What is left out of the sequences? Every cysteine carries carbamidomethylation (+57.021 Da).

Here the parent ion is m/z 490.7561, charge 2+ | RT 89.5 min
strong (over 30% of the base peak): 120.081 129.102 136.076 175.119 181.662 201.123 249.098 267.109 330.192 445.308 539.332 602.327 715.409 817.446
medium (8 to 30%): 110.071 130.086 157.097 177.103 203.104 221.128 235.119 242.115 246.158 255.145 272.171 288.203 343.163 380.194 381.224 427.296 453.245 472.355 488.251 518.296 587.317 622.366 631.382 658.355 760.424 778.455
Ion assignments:
136.076: Imm-Y
175.119: y1
288.203: y2
518.296: y4
631.382: y5
760.424: y6
817.446: y7
Suggested sequence: YGELTELR
Match confidence: 99%
Precursor mass error: +0.2 ppm
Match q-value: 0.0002
Protein: Putative prophage phiRv2 integrase (Rv2659c, P9WMB3)
Taxon: Mycobacterium tuberculosis
Order not fixed by the main ion series: T5-E6

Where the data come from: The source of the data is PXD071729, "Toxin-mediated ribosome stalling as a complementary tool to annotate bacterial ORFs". The sample analysed here came from Mycobacterium tuberculosis H37Rv. Digestion was done with trypsin. Spectrometer: Orbitrap Eclipse.